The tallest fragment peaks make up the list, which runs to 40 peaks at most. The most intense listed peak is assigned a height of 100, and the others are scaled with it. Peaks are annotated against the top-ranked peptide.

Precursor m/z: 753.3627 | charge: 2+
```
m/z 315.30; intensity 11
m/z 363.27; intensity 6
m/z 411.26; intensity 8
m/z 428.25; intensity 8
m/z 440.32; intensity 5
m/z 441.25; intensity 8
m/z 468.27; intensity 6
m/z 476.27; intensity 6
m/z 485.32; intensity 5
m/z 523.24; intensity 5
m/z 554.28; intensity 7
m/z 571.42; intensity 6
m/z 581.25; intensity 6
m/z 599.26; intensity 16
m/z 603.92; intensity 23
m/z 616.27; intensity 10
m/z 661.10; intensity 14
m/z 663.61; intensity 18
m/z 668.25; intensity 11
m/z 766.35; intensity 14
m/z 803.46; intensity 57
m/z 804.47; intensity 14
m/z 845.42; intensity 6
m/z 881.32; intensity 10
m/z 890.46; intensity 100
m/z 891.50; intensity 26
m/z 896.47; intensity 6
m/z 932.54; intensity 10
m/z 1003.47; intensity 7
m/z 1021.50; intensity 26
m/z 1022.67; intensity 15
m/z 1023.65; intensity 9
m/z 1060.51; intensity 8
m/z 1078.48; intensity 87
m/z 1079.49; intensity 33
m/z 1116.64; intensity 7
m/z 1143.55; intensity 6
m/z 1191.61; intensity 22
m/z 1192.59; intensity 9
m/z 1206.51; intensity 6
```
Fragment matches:
363.27: y(3)+
476.27: y(4)+
803.46: y(7)+
890.46: y(8)+
1021.50: y(9)+
1078.48: y(10)+
1191.61: y(11)+
661.10: y(12)++
315.30: b(3)+
428.25: b(4)+
485.32: b(5)+
616.27: b(6)+
1143.55: b(11)+
1003.47: y(9)-H2O+
1060.51: y(10)-H2O+
411.26: b(4)-NH3+
468.27: b(5)-NH3+
599.26: b(6)-NH3+
804.47: y(7)+ M+1
891.50: y(8)+ M+1
1022.67: y(9)+ M+1
1079.49: y(10)+ M+1
1192.59: y(11)+ M+1
Call: ANELGMSPTELSEK 0.99
PTMs: none
Chemical formula: C62H104N16O25S
Monoisotopic mass: 1504.7079 Da
Precursor mass error: +1.9 ppm
Bond coverage: 8 of 13
Protein match: Cysteine--tRNA ligase (cysS, Q6MKR7)
Measured neutral mass: 1504.711 Da
Order not fixed by the main ion series: A1-N2, P8-E10, S12-K14

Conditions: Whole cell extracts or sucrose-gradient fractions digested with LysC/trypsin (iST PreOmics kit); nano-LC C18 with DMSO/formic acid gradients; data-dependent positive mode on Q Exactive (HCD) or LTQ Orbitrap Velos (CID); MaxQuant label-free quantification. Protein digestion was performed with trypsin. Fragment ions were generated by CID. Expect fragment mass errors of up to 0.5 m/z.